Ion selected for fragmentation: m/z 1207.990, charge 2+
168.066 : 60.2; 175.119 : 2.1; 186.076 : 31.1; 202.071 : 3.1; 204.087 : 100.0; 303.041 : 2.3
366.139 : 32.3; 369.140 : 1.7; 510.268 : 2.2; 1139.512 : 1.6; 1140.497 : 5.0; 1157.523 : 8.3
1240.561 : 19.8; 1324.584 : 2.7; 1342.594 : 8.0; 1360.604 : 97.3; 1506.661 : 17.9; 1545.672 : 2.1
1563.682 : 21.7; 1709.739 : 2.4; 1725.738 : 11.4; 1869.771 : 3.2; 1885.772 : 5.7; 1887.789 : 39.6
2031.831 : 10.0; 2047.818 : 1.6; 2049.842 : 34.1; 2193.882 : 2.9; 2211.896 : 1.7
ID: EEQFNSTFR carrying about 1257 Da of N-glycan of unsettled composition
How sure: very likely, 90%
Precursor neutral mass: 2413.965 Da
Labelled peaks:
204.087	ox HexNAc
1360.604	Y1
168.066	ox HexNAc-2H2O
1887.789	Y4
2049.842	Y5
366.139	ox HexHexNAc
186.076	ox HexNAc-H2O
1563.682	Y2
1725.738	Y3
1157.523	Y0
510.268	y4
175.119	y1
369.140	b3-H2O

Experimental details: Species: Homo sapiens. The peptides result from digestion with trypsin. Instrument: Q Exactive HF; fragmentation: CID.